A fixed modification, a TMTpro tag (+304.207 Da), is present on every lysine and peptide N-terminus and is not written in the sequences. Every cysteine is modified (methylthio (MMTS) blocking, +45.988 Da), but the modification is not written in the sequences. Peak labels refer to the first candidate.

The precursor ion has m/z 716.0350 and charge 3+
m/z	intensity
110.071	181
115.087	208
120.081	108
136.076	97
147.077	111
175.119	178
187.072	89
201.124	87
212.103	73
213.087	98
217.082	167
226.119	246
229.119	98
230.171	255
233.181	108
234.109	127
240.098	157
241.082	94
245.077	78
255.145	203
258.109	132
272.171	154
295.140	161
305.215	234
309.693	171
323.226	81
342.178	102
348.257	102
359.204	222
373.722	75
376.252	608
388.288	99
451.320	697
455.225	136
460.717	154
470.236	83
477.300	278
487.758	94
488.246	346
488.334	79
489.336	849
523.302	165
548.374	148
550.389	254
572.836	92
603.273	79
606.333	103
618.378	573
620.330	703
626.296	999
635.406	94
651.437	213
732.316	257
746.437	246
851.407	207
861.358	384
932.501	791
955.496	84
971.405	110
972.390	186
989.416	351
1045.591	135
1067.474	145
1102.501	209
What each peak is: 305.215 = whole tag, 348.257 = a1, 376.252 = b1, 451.320 = y1, 477.300 = b2, 550.389 = y2, 626.296 = b3, 651.437 = y3, 851.407 = b5, 1067.474 = b7
Peptide: ATCPQSELDAETVK
Confidence: high
Lower-ranked matches: none in contention
Modified residues: only the fixed ones
Molecular formula: C78[13C]14H154N18[15N]4O31S2
Theoretical neutral mass: 2145.0943 Da
Error: -5.2 ppm
Matched intensity: 26%
Taxon: Homo sapiens
Measured neutral mass: 2145.083 Da
Specificity: one end was not made by the enzyme

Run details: The sample was prepared from Homo sapiens. Experimental condition: strain: LNCaP; material: nuclear lysate. Proteolytic enzyme: trypsin. Fragment spectra were generated by HCD and measured on Orbitrap Exploris 480.